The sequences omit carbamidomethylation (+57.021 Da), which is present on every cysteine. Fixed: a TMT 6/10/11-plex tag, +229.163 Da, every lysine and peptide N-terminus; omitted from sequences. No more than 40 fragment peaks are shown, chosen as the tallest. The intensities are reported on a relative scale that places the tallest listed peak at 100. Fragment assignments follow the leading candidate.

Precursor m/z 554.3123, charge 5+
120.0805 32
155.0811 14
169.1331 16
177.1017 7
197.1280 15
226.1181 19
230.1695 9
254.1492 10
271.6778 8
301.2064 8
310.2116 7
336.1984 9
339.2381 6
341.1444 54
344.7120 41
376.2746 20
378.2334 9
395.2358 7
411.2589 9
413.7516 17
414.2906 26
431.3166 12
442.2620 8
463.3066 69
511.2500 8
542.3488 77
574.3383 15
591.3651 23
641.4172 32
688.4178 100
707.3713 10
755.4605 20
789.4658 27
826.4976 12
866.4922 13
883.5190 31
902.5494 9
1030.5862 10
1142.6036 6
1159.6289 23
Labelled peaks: 376.2746 = y1 +K; 463.3066 = y2 +S; 591.3651 = y3 +Q; 688.4178 = y4 +P; 344.7120 = y4²⁺; 789.4658 = y5 +T; 395.2358 = y5²⁺; 902.5494 = y6 +I; 301.2064 = b1 +A; 414.2906 = b2 +L; 542.3488 = b3 +Q; 641.4172 = b4 +V; 755.4605 = b5 +N; 826.4976 = b6 +A; 883.5190 = b7 +G; 1030.5862 = b8 +F; 1159.6289 = b9 +E; 574.3383 = y3-NH3; 336.1984 = y4-NH3²⁺; 866.4922 = b7-NH3; 1142.6036 = b9-NH3; 155.0811 = int. PG; 169.1331 = int. PV-CO; 197.1280 = int. PV; 226.1181 = int. PQ; 254.1492 = int. GPV; 310.2116 = int. PVI; 341.1444 = int. PGAD; 411.2589 = int. PVIT; 511.2500 = int. PGADLG; 120.0805 = immonium F; 230.1695 = cleaved tag
Match: ALQVNAGFEPGADLGPVITPQSK (prob. 0.99)
Modifications: only the fixed ones; Mass error: -2.5 ppm; Cleavages seen: 15 of 22; Protein match: methylmalonate-semialdehyde dehydrogenase (CoA acylating) (CTHT_0053600, G0SBH5); Residues: 395-417; Measured neutral mass: 2766.525 Da; Order not shown by the fragments: P10-V17

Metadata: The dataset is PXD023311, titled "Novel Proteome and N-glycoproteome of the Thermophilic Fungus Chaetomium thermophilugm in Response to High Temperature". The sample material stems from Thermochaetoides thermophila. Experimental condition: strain: CGMCC 3.17990; material: mycelium; medium: CCM medium; time: 3 days growth; temperature: 30, 50 and 55 °C mixed in one TMT set; fraction: 8. Protein cleavage by trypsin. Fragment spectra were generated by HCD and measured on Q Exactive Plus.